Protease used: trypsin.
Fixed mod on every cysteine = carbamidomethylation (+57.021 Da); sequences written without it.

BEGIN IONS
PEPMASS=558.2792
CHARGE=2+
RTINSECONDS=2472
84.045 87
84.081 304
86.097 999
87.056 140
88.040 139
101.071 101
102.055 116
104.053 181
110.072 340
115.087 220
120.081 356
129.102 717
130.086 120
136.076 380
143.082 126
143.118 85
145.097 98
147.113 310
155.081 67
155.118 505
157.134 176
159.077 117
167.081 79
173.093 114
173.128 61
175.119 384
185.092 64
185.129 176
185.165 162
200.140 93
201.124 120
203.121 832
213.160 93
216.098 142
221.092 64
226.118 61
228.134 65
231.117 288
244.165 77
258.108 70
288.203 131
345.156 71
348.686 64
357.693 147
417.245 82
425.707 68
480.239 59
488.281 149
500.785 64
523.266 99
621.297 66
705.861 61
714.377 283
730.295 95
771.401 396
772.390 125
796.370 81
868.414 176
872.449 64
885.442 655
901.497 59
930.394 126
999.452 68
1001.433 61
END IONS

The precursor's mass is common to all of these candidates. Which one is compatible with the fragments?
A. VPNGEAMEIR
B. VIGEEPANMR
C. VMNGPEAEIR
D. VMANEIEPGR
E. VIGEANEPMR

C, VMNGPEAEIR. The matched b and y ions number 3 for A, 2 for B, 10 for C, 3 for D and 2 for E.

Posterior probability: 99%
Fragment assignments: L/I immonium 86.097 | a2 203.121 | y8 885.442 | y7 771.401 | y1 175.119 | b2 231.117 | y6 714.377 | M immonium 104.053 | y8-NH3 868.414 | y4 488.281 | y6++ 357.693 | N immonium 87.056 | y2 288.203 | E immonium 102.055 | E-H2O immonium 84.045 | y3 417.245 | b3 345.156 | y9-NH3 999.452 | internal-GP 155.081 | y6-H2O++ 348.686